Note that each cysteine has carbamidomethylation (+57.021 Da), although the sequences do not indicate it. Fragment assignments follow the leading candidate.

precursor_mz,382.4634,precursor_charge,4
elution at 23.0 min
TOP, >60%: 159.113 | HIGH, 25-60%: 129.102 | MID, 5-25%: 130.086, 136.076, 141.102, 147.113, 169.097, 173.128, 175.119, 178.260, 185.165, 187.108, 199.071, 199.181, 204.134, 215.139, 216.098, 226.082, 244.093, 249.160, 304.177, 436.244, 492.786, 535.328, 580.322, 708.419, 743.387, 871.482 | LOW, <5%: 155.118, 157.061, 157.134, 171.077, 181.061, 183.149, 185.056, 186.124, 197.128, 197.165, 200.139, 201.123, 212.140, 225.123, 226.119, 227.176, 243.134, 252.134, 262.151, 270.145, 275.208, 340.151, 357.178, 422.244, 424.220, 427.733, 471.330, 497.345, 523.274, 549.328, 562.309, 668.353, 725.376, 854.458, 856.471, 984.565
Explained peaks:
147.11 y1 +K
204.13 y2 +G
424.22 y4 +GY
580.32 y5 +R
708.42 y6 +K
871.48 y7 +Y
436.24 y7++
984.57 y8 +I
492.79 y8++
549.33 y9++ +L
187.11 b2 +SV
129.10 y1-H2O
130.09 y1-NH3
186.12 y2-H2O
854.46 y7-NH3
427.73 y7-NH3++
169.10 b2-H2O
159.11 a2
199.18 internal LI-CO
215.14 internal EL-CO
216.10 internal NE-CO
225.12 internal EL-H2O
226.08 internal NE-H2O
227.18 internal LI
243.13 internal EL
244.09 internal NE
357.18 internal NEL
136.08 Imm-Y
Matches:
1. SVNELIYKRGYGK (near certain, 99%)
Mods: none; Intensity explained: 68%; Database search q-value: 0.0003; From protein: Large ribosomal subunit protein uL30 (RPL7, P18124); Stretches of unproven order: S1-V2, N3-E4, G10-Y11

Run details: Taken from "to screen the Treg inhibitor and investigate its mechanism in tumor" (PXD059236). Organism of origin: Homo sapiens. Recorded for this sample: strain: HEK293T expressing RUNX1-Clu-Myc; genotype: overexpression of RUNX1-Clu-Myc; treatment: MG132 then Lanatoside C; dose: MG132 5 µM; time: MG132 1 h, then Lanatoside C 6 h. Enzyme: trypsin. How were the spectra acquired? On Orbitrap Fusion Lumos, using HCD.